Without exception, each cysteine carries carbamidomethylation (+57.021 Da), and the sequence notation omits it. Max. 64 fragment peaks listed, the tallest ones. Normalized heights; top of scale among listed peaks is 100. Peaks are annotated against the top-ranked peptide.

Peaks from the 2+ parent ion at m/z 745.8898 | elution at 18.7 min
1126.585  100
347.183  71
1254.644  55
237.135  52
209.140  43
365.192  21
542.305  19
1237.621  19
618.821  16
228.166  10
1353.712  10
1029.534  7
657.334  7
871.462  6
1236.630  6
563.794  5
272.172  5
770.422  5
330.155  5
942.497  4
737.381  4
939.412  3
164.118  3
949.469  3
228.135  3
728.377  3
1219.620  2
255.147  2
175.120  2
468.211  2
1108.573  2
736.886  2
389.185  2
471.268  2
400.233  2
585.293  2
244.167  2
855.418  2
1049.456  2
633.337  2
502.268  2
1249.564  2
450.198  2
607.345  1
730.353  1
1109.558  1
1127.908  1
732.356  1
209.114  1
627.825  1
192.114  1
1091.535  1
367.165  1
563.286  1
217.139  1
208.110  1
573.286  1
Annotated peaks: 175.120 -> y1, 209.140 -> a2, 228.135 -> int(VQ), 237.135 -> b2, 255.147 -> y2-17, 272.172 -> y2, 347.183 -> b3-18, 365.192 -> b3, 400.233 -> y3, 471.268 -> y4, 542.305 -> y5, 563.794 -> y11^2+, 618.821 -> y12-18^2+, 627.825 -> y12^2+, 657.334 -> y6, 736.886 -> parent-18^2+, 737.381 -> parent-17^2+, 770.422 -> y7, 871.462 -> y8, 942.497 -> y9, 949.469 -> b9, 1029.534 -> y10, 1091.535 -> b11, 1108.573 -> y11-18, 1109.558 -> y11-17, 1126.585 -> y11, 1219.620 -> b12, 1236.630 -> y12-18, 1237.621 -> y12-17, 1254.644 -> y12, 1353.712 -> y13
Ranked matches:
1. HVQPSATLDAAQPR, confident
Mods: none
Precursor mass error: +0.9 ppm
Intensity explained: 90%
Protein's organism: Equus caballus
Measured neutral mass: 1489.765 Da

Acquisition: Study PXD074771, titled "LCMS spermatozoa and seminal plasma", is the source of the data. Biological source: Equus caballus. Enzyme used for proteolysis: trypsin. Precursors were fragmented using HCD; instrument: Q Exactive HF.